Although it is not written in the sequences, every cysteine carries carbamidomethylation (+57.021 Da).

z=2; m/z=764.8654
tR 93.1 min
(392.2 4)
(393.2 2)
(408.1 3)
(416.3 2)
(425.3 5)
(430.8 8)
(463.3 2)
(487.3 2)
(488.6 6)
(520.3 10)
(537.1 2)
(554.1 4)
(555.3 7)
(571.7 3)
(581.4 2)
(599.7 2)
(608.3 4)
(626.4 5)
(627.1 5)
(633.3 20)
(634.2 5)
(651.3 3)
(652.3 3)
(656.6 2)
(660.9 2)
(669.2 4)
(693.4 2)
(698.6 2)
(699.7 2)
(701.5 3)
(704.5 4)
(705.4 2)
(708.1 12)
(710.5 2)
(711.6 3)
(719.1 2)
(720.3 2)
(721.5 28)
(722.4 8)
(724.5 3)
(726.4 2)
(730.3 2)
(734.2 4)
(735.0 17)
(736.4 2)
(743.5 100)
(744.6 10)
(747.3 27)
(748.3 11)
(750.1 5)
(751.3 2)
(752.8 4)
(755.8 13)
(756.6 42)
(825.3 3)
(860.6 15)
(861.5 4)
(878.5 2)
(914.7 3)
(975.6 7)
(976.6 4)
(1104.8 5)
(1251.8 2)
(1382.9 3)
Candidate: (carb)-AYFEDVGALGCRK
Chance of being right: 80%
Not ruled out: none
Interpreted peaks: 425.3 -> b3+ | 430.8 -> y8++ | 463.3 -> y3+ | 520.3 -> y4+ | 626.4 -> y11++ | 633.3 -> y5+ | 634.2 -> y5+ M+1 | 651.3 -> b5-H2O+ | 669.2 -> b5+ | 704.5 -> y6+ | 705.4 -> y6+ M+1 | 708.1 -> y12++ | 743.5 -> y7-H2O+ | 744.6 -> y7-H2O+ M+1 | 755.8 -> precursor-H2O++ | 825.3 -> b7+ | 860.6 -> y8+ | 861.5 -> y8+ M+1 | 878.5 -> b8-H2O+ | 975.6 -> y9+ | 976.6 -> y9+ M+1 | 1251.8 -> y11+

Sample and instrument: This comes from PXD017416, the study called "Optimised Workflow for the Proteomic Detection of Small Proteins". Taxon: Bacillus subtilis subsp. subtilis str. 168. Sample details: strain: 168 trp+; material: cells; extract: Lys-C digest; method: LTQ Orbitrap Elite, CID. Ion dissociation was performed by CID. Low-resolution MS/MS; allow 0.5 m/z on fragment masses.